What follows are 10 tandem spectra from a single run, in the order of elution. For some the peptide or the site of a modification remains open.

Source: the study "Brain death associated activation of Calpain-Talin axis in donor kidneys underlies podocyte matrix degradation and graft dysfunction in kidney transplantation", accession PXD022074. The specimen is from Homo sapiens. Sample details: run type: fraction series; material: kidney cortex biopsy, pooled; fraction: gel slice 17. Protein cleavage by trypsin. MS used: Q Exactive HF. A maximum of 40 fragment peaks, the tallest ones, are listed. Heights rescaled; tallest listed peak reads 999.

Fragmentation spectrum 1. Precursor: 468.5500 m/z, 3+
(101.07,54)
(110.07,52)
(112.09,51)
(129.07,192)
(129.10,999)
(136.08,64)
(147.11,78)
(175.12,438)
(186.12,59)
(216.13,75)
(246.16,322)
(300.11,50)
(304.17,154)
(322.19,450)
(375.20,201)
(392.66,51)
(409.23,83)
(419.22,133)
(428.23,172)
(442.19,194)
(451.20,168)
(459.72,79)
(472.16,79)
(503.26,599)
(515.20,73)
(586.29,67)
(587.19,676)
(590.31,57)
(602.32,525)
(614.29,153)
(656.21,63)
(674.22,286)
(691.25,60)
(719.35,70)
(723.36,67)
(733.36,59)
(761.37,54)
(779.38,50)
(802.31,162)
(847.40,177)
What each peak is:
ion	m/z
b5+	587.19
y4+	503.26
y5+	602.32
y1+	175.12
y2+	246.16
b6+	674.22
y3+	375.20
b8-H2O++	442.19
b7+	802.31
y7++	409.23
b4+	472.16
int(SK)	216.13
b6-H2O+	656.21
imm. Q	101.07
imm. R-NH3	112.09
b7-H2O++	392.66
b2+	300.11
Rank 1: C[+39.9949]RGDDSKVQEAR
Confidence: 70%
Alternative assignments: -

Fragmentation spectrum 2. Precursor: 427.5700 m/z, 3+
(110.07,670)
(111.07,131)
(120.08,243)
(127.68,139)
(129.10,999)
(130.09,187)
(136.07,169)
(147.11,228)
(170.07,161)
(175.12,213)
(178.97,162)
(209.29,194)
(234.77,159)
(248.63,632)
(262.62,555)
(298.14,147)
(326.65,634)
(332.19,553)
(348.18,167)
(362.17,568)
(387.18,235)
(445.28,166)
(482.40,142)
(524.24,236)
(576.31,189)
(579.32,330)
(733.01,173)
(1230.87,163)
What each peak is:
ion	m/z
y1-H2O+	129.10
imm. H	110.07
b6++	326.65
b7++	362.17
b4++	262.62
y4+	332.19
b4+	524.24
b3+	387.18
y1+	147.11
y1-NH3+	130.09
y5+	445.28
b5++	298.14
Rank 1: [+26.0157]-RM[+15.9949]GHAGAIIAGGK
Confidence: 85%
Alternative assignments: -

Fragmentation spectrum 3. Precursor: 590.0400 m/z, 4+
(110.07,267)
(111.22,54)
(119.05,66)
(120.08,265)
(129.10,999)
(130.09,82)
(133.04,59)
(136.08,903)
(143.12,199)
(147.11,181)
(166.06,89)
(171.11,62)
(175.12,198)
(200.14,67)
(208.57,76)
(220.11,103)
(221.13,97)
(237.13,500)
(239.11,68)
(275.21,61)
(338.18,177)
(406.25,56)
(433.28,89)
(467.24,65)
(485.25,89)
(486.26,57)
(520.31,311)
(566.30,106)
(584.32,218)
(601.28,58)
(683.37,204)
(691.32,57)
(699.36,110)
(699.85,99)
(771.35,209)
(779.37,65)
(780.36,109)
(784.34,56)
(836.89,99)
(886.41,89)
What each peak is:
ion	m/z
y1-H2O+	129.10
imm. Y	136.08
b2+	237.13
y5+	520.31
imm. H	110.07
imm. F	120.08
b5+	584.32
b13-H2O++	771.35
y6+	683.37
y1+	147.11
b3+	338.18
y12++	699.36
b13++	780.36
b5-H2O+	566.30
b14++	836.89
b4+	485.25
y15++	886.41
y4+	433.28
y1-NH3+	130.09
int(HT)	239.11
b4-H2O+	467.24
y13++	779.37
y2+	275.21
imm. C(cam)	133.04
Rank 1: VHTFVVDC[+57.0215]SNREDIYSSAKK at M+2
Confidence: 99%
Alternative assignments: -

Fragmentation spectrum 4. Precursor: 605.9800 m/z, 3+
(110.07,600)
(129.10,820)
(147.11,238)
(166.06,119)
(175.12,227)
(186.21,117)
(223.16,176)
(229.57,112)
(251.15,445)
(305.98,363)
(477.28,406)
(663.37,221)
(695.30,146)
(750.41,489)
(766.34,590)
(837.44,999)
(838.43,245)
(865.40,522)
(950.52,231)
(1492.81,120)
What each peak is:
ion	m/z
y8+	837.44
imm. H	110.07
b7+	766.34
b8+	865.40
y7+	750.41
b2+	251.15
y4+	477.28
y9+	950.52
y1+	175.12
y6+	663.37
a2+	223.16
b6+	695.30
Rank 1: LHEDAEAVLSSSVSSKR at M+1
Confidence: 99%
Alternative assignments: -

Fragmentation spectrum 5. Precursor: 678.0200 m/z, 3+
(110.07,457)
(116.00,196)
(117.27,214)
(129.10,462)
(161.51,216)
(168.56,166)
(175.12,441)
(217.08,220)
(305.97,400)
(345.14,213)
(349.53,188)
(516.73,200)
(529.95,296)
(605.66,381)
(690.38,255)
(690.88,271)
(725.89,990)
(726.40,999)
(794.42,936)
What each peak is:
ion	m/z
y13++ isotope	726.40
y13++	725.89
y14++	794.42
imm. H	110.07
y1+	175.12
y17+++	605.66
y12++ isotope	690.88
y12++	690.38
b2+	217.08
b4+	345.14
Rank 1: TDAGVHALSNAAHLDVQRR at M+1
Confidence: 90%
Alternative assignments: -

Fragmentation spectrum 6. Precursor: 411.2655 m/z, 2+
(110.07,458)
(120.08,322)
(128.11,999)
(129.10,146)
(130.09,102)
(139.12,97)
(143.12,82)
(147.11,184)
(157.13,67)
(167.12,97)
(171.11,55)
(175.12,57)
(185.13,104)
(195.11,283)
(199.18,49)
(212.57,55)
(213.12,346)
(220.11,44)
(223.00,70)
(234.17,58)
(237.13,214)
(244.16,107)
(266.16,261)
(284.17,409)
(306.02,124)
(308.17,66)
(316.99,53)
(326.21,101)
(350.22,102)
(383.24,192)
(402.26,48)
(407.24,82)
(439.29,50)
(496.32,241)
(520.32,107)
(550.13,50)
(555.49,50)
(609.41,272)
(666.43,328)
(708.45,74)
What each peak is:
ion	m/z
a1+	128.11
imm. H	110.07
y2+	284.17
b2+	213.12
y6+	666.43
b2-H2O+	195.11
y5+	609.41
y2-H2O+	266.16
y4+	496.32
int(VH)	237.13
y3+	383.24
y1+	147.11
y1-H2O+	129.10
a2+	185.13
int(IVH)	350.22
y1-NH3+	130.09
b3+	326.21
int(GL-CO)	143.12
int(GL)	171.11
b4+	439.29
precursor-H2O++	402.26
Rank 1: [+42.0106]-IGLIVHK
Confidence: 85%
Alternative assignments: -

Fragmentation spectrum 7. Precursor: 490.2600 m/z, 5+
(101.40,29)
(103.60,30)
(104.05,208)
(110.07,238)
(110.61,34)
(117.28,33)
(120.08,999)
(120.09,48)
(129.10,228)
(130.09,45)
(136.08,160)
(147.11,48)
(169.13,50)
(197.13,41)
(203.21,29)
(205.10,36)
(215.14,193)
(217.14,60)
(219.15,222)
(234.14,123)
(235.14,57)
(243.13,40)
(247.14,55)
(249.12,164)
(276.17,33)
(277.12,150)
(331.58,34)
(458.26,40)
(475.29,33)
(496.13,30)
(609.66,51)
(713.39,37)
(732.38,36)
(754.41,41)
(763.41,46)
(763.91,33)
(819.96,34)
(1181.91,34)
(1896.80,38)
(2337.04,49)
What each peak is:
ion	m/z
imm. F	120.08
imm. H	110.07
y1-H2O+	129.10
a2+	219.15
imm. M	104.05
int(EL-CO)	215.14
int(FE-CO)	249.12
int(FE)	277.12
y2+	234.14
b2+	247.14
y16+++	609.66
y1+	147.11
y13++	763.41
y1-NH3+	130.09
y13-H2O++	754.41
y4-NH3+	458.26
int(EL)	243.13
y6+	713.39
y14++	819.96
y4+	475.29
Rank 1: VFELMTSLHTKLEGFHTQISK at M+1
Confidence: 90%
Alternative assignments: -

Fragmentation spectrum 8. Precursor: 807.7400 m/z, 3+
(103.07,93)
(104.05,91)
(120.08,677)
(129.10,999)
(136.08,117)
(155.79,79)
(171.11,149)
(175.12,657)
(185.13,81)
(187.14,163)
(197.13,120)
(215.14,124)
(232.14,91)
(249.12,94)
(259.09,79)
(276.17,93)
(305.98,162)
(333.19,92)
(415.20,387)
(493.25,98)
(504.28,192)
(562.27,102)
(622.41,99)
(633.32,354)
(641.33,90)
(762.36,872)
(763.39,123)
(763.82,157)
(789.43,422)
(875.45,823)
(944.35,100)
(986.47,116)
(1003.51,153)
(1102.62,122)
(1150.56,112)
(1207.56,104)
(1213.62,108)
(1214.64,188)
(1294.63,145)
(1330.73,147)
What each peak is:
ion	m/z
y6+	762.36
y7+	875.45
imm. F	120.08
y1+	175.12
y5+	633.32
y4+	504.28
int(TI-CO)	187.14
y8+	1003.51
y11+	1294.63
int(TI)	215.14
int(TI-H2O)	197.13
imm. Y	136.08
y8-NH3+	986.47
y9+	1150.56
b10+	1213.62
y8-H2O++	493.25
imm. M	104.05
int(EE)	259.09
Rank 1: KVFDKYMTISGFQIEETIDR at M+1
Confidence: 90%
Alternative assignments: -

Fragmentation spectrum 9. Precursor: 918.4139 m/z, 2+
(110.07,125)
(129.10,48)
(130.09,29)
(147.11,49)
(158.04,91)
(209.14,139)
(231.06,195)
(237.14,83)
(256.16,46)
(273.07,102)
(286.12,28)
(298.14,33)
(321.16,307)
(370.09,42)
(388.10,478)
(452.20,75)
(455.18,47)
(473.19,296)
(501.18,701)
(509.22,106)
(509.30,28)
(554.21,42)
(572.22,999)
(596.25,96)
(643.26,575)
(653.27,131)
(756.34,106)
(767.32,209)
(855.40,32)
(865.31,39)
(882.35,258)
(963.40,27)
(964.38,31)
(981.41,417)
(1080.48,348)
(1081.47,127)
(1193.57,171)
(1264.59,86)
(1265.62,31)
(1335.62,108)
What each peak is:
ion	m/z
b5+	572.22
b6+	643.26
y9+	981.41
y10+	1080.48
int(DD)	231.06
y11+	1193.57
b7+	756.34
y12+	1264.59
y1+	147.11
y1-H2O+	129.10
b5-H2O+	554.21
b8+	855.40
y9-NH3+	964.38
y1-NH3+	130.09
y9-H2O+	963.40
Rank 1: [+26.0157]-DDDTVALVIDNGSGMC[+57.0215]K
Confidence: 25%
Alternative assignments: -

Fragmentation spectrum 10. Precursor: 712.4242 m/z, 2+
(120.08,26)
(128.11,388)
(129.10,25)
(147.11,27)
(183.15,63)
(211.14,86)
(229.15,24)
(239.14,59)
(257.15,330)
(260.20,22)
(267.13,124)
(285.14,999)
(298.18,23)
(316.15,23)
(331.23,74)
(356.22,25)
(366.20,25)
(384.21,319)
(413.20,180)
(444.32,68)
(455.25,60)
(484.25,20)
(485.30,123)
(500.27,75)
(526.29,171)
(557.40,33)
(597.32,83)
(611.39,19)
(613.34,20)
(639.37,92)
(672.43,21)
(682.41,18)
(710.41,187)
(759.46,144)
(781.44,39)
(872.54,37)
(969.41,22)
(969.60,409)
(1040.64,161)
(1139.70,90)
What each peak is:
ion	m/z
b2+	285.14
y9+	969.60
a1+	128.11
a2+	257.15
b3+	384.21
int(PISD)	413.20
int(PISDI)	526.29
y10+	1040.64
y7+	759.46
b2-H2O+	267.13
y9++	485.30
int(PISDII)	639.37
y11+	1139.70
int(PI)	211.14
y3+	331.23
y4+	444.32
int(PI-CO)	183.15
b4+	455.25
y8+	872.54
y5+	557.40
y1+	147.11
a3+	356.22
b3-H2O+	366.20
y1-H2O+	129.10
int(PIS)	298.18
int(ISD)	316.15
y2+	260.20
y6+	672.43
Rank 1: [+42.0106]-LEVAPISDIIAIK
Confidence: 75%
Alternative assignments: -